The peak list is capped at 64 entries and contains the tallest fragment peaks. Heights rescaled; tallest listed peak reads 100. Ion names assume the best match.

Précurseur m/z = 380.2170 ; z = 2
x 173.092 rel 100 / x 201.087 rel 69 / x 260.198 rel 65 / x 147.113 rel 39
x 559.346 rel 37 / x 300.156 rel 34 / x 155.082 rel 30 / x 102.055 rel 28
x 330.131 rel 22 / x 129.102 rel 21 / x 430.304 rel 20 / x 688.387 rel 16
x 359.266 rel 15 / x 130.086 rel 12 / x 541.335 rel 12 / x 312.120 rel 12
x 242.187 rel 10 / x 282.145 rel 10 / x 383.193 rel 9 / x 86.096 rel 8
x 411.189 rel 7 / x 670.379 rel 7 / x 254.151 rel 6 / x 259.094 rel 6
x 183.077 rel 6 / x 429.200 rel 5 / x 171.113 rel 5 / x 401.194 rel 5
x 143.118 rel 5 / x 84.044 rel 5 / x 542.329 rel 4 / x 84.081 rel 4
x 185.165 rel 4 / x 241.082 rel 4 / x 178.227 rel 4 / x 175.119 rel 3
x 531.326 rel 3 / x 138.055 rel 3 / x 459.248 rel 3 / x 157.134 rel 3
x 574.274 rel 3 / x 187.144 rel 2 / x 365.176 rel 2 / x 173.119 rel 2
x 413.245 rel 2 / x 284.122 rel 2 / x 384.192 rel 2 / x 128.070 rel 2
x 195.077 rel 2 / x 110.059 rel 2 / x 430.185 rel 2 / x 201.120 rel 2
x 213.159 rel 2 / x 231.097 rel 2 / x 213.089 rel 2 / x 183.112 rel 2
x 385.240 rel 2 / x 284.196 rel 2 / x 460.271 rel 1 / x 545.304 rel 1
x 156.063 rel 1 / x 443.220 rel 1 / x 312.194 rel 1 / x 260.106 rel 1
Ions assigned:
147.113 y1 +K
260.198 y2 +L
359.266 y3 +V
430.304 y4 +A
559.346 y5 +E
688.387 y6 +E
201.087 b2 +AE
330.131 b3 +E
129.102 y1-H2O
130.086 y1-NH3
242.187 y2-H2O
541.335 y5-H2O
670.379 y6-H2O
183.077 b2-H2O
312.120 b3-H2O
173.092 a2
143.118 int. AV-CO
171.113 int. AV
185.165 int. VL-CO
213.159 int. VL
231.097 int. EE-CO
241.082 int. EE-H2O
259.094 int. EE
282.145 int. EAV-H2O
284.196 int. AVL
300.156 int. EAV
429.200 int. EEAV
84.044 imm(E-H2O)
84.081 imm(K-NH3)
86.096 imm(L/I)
102.055 imm(E)
Proposed peptide: AEEAVLK - secure
Modifications: none | Calculated mass: 758.4174 Da | Error: +2.7 ppm | Intensity explained: 83% | Bond coverage: 6 of 6 | Protein: Uncharacterized protein (I4F81_010066, A0ACC3CC76) | Location: 136-142 | Precursor neutral mass: 758.419 Da | Order taken from the database: none

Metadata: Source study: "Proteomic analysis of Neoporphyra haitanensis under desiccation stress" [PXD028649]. Organism of origin: Pyropia haitanensis. The study asks how the intertidal red alga Neoporphyra haitanensis responds at the protein level to desiccation and rehydration cycling. Thalli were air-dried to set relative water contents and then rehydrated. These runs compare fully hydrated thalli with thalli dried to 5% relative water content, using label-free proteomics. Sample details: material: thalli; treatment: hydrated (control). Protein cleavage by trypsin. Run on Orbitrap Fusion Lumos, fragmented with HCD.